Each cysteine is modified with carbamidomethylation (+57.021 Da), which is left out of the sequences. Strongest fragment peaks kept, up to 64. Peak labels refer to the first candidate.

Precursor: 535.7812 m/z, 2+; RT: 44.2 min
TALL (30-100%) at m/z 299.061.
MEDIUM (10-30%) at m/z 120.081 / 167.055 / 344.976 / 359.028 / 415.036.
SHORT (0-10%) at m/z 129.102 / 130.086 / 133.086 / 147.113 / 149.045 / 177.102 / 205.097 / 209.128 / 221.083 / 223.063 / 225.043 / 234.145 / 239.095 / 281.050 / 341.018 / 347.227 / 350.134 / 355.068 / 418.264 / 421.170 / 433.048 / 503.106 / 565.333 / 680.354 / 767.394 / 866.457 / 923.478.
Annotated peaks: 147.11 = y1 +K, 234.15 = y2 +S, 347.23 = y3 +L, 418.26 = y4 +A, 565.33 = y5 +F, 680.35 = y6 +D, 767.39 = y7 +S, 866.46 = y8 +V, 923.48 = y9 +G, 205.10 = b2 +FG, 129.10 = y1-H2O, 130.09 = y1-NH3, 177.10 = a2, 120.08 = F immonium
Proposed sequence: FGVSDFALSK 0.99
Calculated monoisotopic mass: 1069.5444 Da | Error: +3.2 ppm | Intensity explained: 17% | Backbone bonds with an ion: 9 of 9 | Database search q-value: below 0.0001 | Measured neutral mass: 1069.548 Da

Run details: Protein digestion was performed with trypsin. Instrument and fragmentation method: Q Exactive, HCD.